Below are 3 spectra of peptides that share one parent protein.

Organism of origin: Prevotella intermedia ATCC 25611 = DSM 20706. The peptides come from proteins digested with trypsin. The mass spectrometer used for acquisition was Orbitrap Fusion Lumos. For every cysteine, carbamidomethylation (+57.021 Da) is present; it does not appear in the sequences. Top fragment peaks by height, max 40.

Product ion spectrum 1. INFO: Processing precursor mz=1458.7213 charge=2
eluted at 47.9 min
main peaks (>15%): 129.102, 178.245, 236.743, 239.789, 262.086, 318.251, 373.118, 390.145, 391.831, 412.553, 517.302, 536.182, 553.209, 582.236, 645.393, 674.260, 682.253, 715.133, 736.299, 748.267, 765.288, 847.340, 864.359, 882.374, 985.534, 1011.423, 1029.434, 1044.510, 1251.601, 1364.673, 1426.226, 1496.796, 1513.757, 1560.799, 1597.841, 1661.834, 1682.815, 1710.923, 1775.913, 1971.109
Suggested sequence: M(+15.99)NQYETVFILTPVLSDEQM(+15.99)KEAVAK 99%
Matched peaks:
129.102,y1-H2O+
262.086,b2+
373.118,b3-NH3+
390.145,b3+
517.302,y5+
536.182,b4-NH3+
553.209,b4+
645.393,y6+
682.253,b5+
765.288,b6-H2O+
864.359,b7-H2O+
882.374,b7+
985.534,y9-CH4SO+
1011.423,b8-H2O+
1029.434,b8+
1251.601,y11+
1364.673,y12+
1496.796,y14-CH4SO+
1560.799,y14+
1597.841,y15-CH4SO+
1661.834,y15+
1710.923,y16-CH4SO+

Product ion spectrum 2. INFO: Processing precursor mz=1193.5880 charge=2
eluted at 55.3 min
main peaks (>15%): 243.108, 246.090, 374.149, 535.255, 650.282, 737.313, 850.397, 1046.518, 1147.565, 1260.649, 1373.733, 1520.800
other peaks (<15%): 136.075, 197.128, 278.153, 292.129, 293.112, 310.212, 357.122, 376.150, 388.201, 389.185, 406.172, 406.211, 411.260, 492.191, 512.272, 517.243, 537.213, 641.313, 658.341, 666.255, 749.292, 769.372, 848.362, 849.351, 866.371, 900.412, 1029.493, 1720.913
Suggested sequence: MNQYETVFILTPVLSDEQMK 99%
Matched peaks:
136.075,Imm-Y
197.128,int(PV)
243.108,int(NQ)
246.090,b2+
278.153,y2+
292.129,int(QY)
293.112,int(YE)
310.212,int(PVL)
357.122,b3-NH3+
374.149,b3+
388.201,y3-H2O+
389.185,y3-NH3+
406.172,int(NQY)
406.211,y3+
411.260,int(LTPV)
512.272,int(PVLSD)
517.243,y4-H2O+
535.255,y4+
537.213,b4+
641.313,int(PVLSDE)
650.282,y5+
666.255,b5+
737.313,y6+
749.292,b6-H2O+
848.362,b7-H2O+
849.351,b7-NH3+
850.397,y7+
866.371,b7+
1029.493,y9-NH3+
1046.518,y9+
1147.565,y10+
1260.649,y11+
1373.733,y12+
1520.800,y13+
1720.913,y15+

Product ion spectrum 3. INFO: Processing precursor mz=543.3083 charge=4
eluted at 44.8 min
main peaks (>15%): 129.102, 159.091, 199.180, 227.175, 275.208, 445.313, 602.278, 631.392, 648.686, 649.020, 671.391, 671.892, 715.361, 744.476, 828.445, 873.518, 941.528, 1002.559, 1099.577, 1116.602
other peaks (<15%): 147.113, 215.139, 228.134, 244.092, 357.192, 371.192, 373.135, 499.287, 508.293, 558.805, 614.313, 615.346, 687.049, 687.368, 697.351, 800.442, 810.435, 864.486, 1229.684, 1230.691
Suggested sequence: LLTDKGAEILNEEIWGLKK 99%
Matched peaks:
129.102,y1-H2O+
147.113,y1+
159.091,Imm-W
199.180,a2+
215.139,int(LT)
227.175,b2+
228.134,int(LN)
244.092,int(NE)
275.208,y2+
357.192,int(IWG)
371.192,int(GAEI)
373.135,int(NEE)
445.313,y4+
558.805,y9++
615.346,y10++
631.392,y5+
648.686,y17+++
649.020,y17+++ isotope
671.892,y11++
744.476,y6+
800.442,y14++
810.435,b8-H2O+
828.445,b8+
864.486,y15++
873.518,y7+
941.528,b9+
1002.559,y8+
1099.577,y9-NH3+
1116.602,y9+
1229.684,y10+
1230.691,y10+ isotope

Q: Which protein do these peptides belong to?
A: Small ribosomal subunit protein bS6 (rpsF, A0A0H5BL28).

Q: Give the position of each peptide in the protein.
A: MNQYETVFILTPVLSDEQMK (1-20), MNQYETVFILTPVLSDEQMKEAVAK (1-25), LLTDKGAEILNEEIWGLKK (29-47).

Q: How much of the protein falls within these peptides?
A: The peptides cover 44 of the 114 residues, i.e. 39%.